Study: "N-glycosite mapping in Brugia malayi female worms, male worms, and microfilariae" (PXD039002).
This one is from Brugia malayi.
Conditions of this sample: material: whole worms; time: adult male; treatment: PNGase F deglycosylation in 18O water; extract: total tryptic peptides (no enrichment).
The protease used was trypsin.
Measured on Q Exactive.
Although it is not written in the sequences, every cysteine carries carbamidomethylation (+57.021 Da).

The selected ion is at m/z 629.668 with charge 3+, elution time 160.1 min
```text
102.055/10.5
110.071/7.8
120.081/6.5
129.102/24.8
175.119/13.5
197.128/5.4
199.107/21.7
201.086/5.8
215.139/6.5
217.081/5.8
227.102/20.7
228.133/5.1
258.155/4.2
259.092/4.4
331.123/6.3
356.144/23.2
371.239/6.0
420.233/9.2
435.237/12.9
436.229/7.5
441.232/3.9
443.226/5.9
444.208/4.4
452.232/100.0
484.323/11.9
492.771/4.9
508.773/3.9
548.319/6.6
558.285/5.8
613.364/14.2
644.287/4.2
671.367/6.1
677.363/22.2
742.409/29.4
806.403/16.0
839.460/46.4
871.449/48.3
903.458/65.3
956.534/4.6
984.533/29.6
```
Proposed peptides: {"VKSENLAEIPEEILM[Oxidation]R": 0.99}
PTMs: oxidation on M15
Matched intensity: 91%
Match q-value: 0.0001
Protein match: BMA-UNC-87, isoform b (Bma-unc-87, A0A5S6PJF5)
Residues: 76-91
Organism: Brugia malayi
Order taken from the database: V1-N5, L14-M15
Identified fragments: imm(E) (102.06), y1 (175.12), PE-28 internal (199.11), AE internal (201.09), SE internal (217.08), PE internal (227.10), NL internal (228.13), y2-64 (258.16), EE internal (259.09), SEN internal (331.12), PEE internal (356.14), y3-64 (371.24), y7-64^2+ (420.23), y3 (435.24), b8^2+ (436.23), y7-18^2+ (443.23), SENL internal (444.21), y7^2+ (452.23), y4-64 (484.32), b9^2+ (492.77), y8^2+ (508.77), y4 (548.32), b5 (558.29), y5-64 (613.36), b6 (671.37), y5 (677.36), b7 (742.41), y6 (806.40), y7-64 (839.46), b8 (871.45), y7 (903.46), a9 (956.53), b9 (984.53)